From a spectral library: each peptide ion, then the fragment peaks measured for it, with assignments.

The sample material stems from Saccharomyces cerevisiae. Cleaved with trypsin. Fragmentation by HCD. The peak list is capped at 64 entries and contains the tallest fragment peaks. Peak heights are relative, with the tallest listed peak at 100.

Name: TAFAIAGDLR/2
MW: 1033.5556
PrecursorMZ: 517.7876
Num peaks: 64
101.072 9
102.055 7
110.072 13
120.081 100 immonium F
127.087 6
129.103 25
130.066 9
130.087 11
136.076 88
145.098 27 a2
147.114 18
155.083 12 b2-H2O
159.092 9
162.056 14
173.093 37 b2
175.119 20 y1
180.067 11
183.078 6
191.119 10 int(AF-CO)
200.140 5
201.089 8
201.124 6
204.136 10
211.182 7
217.099 5
219.115 14 int(AF)
221.086 12
225.043 5
233.166 16
239.097 6
261.160 6
262.153 5
270.109 25
281.052 6
288.204 51 y2
304.193 7
320.164 20 b3
330.183 5
341.184 8
369.180 8
373.208 10
391.201 8 b4
397.539 6
399.211 13
433.191 5
460.255 12 y4
461.187 9
472.329 7
484.248 5
489.183 9
500.277 5
512.296 14
531.291 40 y5
545.310 6
644.376 38 y6
675.368 22
715.410 29 y7
773.425 10
822.426 25
862.481 26 y8
920.491 7
921.501 11
995.514 5
1036.526 5
Confidence: 99%

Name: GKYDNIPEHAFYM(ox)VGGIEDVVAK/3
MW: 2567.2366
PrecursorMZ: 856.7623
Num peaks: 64
110.072 25 immonium H
120.081 14 immonium F
129.103 19 y1-H2O
130.087 9 y1-NH3
131.071 9
136.076 100 immonium Y
147.102 28
147.115 13 y1
175.120 7
200.141 15 y2-H2O
203.129 10
217.108 16
218.151 23 y2
219.119 9
230.080 17
235.386 7
251.105 14
257.407 7
279.100 32
317.221 20 y3
348.702 8
364.163 10 int(PEH)
366.143 11
384.151 8
393.142 67 int(YDN)
416.290 13 y4
435.203 13 int(PEHA)
443.203 9
461.207 8
478.235 25
497.239 15
506.220 7
531.318 7 y5
571.274 9
582.268 9 int(PEHAF)
588.374 11
610.323 11
660.357 12 y6
662.354 7
670.348 7
699.812 8
703.399 10
731.827 9
745.337 11 int(PEHAFY)
793.423 7
826.423 14 y15^2+
830.471 17 y8
839.467 17
887.488 56 y9
892.377 27
907.474 15
939.465 20 y17^2+
939.974 35 y17^2+ isotope
941.431 7
986.556 29 y10
987.545 10
991.451 8
1049.489 7
1087.489 12
1133.615 8
1134.594 7
1250.584 10
1398.632 8
1443.735 10 y13
Confidence: 90%

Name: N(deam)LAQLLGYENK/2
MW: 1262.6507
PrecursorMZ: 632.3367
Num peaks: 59
101.072 15 immonium Q
120.081 14
129.102 20 y1-H2O
130.066 10
130.087 7 y1-NH3
136.077 14 immonium Y
142.931 3
145.050 3
146.277 4
147.114 9 y1
155.119 5
159.094 4
170.061 3
171.115 4 int(LG)
183.078 8
183.114 12
185.130 4 int(LA)
187.145 5
193.100 4 int(GY-CO)
200.104 36 int(AQ)
200.141 9
201.125 100 a2
215.142 4
221.094 8 int(GY)
226.120 6
227.176 4 int(LL)
228.135 5
229.120 62 b2
242.152 5 int(QL)
244.095 4 int(EN)
244.131 8 y2-NH3
261.157 33 y2
268.168 5
284.192 3
300.158 14 b3
313.189 13 int(LAQ)
317.181 5
338.210 4
350.136 5 int(GYE)
355.163 4
372.190 13 y3-H2O
372.248 4
373.176 4 y3-NH3
390.199 13 y3
425.246 5
428.129 4
428.215 12 b4
473.756 6 y8-H2O^2+
496.276 4
524.272 4 b5-NH3
541.302 8 b5
553.265 10 y4
610.284 65 y5
705.346 3
723.372 54 y6
836.453 45 y7
947.485 23 y8-NH3
964.520 13 y8
1035.553 27 y9
Confidence: 98%